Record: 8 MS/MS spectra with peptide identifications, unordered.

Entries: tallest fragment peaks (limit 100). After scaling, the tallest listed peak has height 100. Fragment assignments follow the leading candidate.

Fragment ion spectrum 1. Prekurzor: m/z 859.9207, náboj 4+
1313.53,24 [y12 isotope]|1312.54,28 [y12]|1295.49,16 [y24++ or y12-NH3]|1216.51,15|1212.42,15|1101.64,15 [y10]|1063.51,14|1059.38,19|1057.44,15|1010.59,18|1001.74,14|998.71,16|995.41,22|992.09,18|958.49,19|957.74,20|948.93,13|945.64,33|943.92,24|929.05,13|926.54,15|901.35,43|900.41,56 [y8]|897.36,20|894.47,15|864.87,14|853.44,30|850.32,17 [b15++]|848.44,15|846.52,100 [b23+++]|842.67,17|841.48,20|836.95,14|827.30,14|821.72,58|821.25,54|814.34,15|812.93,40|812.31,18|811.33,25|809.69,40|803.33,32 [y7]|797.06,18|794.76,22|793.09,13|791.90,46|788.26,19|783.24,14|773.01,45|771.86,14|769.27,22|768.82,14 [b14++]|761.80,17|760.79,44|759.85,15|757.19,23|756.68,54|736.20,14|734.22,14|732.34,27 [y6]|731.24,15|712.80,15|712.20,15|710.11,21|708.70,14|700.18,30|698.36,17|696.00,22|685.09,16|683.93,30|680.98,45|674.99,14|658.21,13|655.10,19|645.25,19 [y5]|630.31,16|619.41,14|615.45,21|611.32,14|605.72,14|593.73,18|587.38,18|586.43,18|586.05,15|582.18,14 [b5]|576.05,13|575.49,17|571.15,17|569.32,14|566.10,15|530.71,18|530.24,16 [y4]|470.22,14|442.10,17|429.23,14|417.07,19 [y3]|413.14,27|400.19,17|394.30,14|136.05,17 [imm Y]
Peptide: EKNLPHQVISEGM(+15.99)GYSQPLPNSNPASDINQR
Estimated confidence: almost certain
Competing matches: -
Explained intensity: 19%; Bond coverage: 11 of 30

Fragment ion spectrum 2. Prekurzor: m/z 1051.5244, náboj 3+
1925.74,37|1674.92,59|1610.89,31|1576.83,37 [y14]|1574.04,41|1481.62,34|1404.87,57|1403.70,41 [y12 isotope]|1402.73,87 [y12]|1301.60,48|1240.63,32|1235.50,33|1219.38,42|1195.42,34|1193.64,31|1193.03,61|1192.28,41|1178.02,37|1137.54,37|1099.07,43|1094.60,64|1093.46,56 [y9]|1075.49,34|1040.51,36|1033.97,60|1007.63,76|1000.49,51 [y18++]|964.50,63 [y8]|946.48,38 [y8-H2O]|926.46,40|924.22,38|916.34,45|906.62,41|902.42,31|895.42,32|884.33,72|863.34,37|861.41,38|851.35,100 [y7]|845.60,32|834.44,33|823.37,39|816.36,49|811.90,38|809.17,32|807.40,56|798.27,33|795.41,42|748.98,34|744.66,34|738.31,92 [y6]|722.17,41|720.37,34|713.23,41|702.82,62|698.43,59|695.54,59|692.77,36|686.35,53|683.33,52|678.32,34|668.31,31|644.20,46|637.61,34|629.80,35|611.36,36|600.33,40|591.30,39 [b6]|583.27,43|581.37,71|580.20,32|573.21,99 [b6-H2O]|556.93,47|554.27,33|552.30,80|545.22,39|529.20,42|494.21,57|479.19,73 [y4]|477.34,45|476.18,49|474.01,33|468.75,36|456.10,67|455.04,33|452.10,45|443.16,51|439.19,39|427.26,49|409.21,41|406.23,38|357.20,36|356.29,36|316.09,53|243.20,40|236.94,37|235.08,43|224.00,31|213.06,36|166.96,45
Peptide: EGM(+15.99)TGVASLYEPDIPSSPLVEIIMQAFNK
Estimated confidence: highly likely
Competing matches: -
Explained intensity: 17%; Bond coverage: 9 of 28

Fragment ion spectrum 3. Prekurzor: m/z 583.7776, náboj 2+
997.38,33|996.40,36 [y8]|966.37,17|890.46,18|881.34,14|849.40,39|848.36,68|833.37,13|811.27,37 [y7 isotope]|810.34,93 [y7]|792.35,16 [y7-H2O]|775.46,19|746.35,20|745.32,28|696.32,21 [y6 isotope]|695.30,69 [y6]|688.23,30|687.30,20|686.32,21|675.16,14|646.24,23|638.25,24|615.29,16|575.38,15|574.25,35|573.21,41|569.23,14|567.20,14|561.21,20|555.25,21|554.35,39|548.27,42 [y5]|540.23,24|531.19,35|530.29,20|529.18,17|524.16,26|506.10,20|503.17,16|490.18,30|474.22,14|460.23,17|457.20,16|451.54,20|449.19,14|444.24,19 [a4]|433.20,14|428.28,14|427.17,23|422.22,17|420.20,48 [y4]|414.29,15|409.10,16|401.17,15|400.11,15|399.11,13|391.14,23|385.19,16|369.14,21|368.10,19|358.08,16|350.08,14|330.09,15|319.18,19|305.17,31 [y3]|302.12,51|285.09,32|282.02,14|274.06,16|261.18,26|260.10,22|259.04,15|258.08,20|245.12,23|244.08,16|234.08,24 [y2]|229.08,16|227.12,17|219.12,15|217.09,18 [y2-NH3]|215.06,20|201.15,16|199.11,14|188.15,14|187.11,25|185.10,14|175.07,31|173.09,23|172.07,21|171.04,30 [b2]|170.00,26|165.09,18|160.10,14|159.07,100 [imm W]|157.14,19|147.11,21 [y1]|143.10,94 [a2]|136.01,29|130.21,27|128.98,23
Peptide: AVWDFQDASK
Estimated confidence: almost certain
Competing matches: -
Explained intensity: 28%; Bond coverage: 8 of 9

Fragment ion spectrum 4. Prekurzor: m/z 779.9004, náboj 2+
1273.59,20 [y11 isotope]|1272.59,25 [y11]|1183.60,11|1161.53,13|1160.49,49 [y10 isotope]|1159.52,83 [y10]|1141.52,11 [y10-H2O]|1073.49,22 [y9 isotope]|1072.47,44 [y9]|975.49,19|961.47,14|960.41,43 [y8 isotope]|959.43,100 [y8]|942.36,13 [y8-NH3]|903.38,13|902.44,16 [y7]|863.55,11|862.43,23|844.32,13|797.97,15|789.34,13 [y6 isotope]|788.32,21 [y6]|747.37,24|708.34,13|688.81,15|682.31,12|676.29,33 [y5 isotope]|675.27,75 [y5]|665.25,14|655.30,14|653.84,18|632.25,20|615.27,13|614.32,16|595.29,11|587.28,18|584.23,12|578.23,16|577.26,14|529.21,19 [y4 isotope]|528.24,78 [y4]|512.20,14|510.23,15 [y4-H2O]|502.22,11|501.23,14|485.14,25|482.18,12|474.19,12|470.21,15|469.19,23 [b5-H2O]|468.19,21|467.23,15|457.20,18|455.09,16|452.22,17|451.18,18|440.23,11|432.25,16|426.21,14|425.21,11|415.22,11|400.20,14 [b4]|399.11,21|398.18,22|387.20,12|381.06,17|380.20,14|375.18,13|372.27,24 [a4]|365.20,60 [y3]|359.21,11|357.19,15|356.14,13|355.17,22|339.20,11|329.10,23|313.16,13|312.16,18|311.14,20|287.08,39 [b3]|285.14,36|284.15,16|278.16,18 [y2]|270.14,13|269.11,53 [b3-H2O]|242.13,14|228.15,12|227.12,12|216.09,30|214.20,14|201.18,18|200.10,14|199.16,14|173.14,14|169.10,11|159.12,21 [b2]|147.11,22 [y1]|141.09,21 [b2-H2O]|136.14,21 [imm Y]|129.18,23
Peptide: ASQLSLGNIFYSMK
Estimated confidence: almost certain
Competing matches: -
Explained intensity: 47%; Bond coverage: 12 of 13

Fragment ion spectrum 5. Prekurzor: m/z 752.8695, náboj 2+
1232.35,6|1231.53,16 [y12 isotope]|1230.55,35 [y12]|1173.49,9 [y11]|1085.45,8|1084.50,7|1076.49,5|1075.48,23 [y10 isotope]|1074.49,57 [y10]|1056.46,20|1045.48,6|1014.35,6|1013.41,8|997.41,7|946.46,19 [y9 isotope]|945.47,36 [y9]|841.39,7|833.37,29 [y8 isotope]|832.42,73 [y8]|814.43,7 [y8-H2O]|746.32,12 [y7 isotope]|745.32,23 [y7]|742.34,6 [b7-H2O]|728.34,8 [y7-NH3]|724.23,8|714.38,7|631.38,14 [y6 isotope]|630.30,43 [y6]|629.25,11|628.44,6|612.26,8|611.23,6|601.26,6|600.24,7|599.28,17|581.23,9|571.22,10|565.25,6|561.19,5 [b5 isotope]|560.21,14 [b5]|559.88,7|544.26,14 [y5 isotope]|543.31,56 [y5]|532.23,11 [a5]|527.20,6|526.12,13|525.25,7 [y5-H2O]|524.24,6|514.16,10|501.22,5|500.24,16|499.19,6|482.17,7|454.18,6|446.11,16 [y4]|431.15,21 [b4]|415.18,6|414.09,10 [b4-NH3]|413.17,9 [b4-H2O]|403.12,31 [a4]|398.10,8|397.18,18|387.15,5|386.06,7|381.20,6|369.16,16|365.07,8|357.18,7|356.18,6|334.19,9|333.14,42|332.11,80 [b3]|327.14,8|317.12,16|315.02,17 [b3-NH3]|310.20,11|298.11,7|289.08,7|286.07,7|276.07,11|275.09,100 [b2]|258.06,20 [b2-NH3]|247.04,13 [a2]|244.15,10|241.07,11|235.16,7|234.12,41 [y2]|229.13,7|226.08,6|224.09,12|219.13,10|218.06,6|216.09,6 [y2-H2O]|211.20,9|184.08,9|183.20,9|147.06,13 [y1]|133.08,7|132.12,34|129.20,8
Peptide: NC(+57.02)GVEISDSPIVSK
Estimated confidence: almost certain
Competing matches: -
Explained intensity: 59%; Bond coverage: 11 of 13

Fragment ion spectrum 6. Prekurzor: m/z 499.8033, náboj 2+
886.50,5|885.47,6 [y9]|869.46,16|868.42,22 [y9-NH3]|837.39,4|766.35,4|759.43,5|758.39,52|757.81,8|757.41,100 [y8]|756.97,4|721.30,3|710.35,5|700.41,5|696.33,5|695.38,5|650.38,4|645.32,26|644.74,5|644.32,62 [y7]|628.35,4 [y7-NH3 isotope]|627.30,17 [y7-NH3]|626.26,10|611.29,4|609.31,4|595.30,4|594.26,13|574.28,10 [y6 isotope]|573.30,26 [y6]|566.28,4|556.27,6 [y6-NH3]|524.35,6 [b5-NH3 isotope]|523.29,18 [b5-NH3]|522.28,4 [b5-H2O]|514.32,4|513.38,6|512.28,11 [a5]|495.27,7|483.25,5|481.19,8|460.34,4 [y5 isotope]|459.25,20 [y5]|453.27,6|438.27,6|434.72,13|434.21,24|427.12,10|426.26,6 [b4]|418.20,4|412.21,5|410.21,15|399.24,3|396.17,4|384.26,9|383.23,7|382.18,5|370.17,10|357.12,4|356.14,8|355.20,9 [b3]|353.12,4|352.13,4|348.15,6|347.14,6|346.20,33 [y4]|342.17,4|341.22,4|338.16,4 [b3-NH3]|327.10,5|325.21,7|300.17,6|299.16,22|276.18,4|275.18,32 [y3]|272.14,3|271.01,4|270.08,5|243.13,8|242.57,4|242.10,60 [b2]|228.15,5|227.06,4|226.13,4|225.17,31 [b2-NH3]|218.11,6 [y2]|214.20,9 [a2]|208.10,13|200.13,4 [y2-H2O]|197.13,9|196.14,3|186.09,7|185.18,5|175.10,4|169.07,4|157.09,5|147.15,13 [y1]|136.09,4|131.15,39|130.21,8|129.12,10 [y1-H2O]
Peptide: LQIANLAGAK
Estimated confidence: almost certain
Competing matches: -
Explained intensity: 48%; Bond coverage: 9 of 9

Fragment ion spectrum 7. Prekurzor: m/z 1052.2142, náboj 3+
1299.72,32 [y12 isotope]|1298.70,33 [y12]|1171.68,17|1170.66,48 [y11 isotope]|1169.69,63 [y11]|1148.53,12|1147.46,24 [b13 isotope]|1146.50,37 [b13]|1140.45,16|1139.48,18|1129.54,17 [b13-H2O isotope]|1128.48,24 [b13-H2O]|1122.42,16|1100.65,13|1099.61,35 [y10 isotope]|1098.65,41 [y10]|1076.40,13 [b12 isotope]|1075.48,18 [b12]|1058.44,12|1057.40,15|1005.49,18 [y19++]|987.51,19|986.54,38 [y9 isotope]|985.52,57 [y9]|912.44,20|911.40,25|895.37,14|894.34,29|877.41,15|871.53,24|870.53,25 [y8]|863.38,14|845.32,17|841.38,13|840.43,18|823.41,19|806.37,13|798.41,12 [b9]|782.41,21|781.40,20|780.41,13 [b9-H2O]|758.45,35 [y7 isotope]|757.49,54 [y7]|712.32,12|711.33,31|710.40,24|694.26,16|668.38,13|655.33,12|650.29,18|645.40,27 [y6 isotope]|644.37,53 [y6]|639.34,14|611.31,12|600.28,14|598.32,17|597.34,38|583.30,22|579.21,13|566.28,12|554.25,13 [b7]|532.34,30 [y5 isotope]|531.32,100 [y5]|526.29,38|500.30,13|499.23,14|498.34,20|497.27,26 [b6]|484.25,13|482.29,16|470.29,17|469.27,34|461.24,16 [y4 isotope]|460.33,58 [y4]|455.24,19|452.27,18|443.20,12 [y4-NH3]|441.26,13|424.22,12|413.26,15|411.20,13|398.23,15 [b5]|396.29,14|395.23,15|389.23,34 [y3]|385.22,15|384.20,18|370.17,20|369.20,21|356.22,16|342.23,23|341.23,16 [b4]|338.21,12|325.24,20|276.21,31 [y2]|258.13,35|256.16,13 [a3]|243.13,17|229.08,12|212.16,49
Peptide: GLLGGVGDEGGYAPNLGSNQEALDILIAAIEK
Estimated confidence: almost certain
Competing matches: -
Explained intensity: 47%; Bond coverage: 18 of 31

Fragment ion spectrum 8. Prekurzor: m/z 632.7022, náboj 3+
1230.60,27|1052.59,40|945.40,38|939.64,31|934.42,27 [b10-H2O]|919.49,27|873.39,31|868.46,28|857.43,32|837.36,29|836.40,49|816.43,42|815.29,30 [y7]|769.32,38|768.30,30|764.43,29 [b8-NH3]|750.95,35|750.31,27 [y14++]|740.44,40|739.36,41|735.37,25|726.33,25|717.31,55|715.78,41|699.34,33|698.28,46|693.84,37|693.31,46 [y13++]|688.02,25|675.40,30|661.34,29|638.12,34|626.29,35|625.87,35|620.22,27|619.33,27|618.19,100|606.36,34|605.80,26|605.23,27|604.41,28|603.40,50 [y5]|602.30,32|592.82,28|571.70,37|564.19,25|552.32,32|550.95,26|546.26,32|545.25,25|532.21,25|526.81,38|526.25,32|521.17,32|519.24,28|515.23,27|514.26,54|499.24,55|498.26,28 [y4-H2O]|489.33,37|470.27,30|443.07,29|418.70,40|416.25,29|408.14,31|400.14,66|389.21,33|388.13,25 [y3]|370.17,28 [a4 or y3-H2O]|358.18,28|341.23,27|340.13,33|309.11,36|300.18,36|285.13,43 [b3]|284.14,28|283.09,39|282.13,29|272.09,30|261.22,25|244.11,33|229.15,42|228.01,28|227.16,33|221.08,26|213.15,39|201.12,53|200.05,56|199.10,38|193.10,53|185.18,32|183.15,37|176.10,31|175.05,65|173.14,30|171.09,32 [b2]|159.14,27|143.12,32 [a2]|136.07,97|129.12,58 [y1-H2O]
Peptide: VANILGVNGNEVISQLKK
Estimated confidence: highly likely
Competing matches: -
Explained intensity: 13%; Bond coverage: 7 of 17

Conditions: Sample from Trichodesmium erythraeum IMS101. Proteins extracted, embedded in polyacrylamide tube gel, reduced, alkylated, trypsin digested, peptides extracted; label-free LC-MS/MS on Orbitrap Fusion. Enzymatic digestion was performed using trypsin. Recorded on Orbitrap Fusion. Fragment tolerance: 0.5 m/z.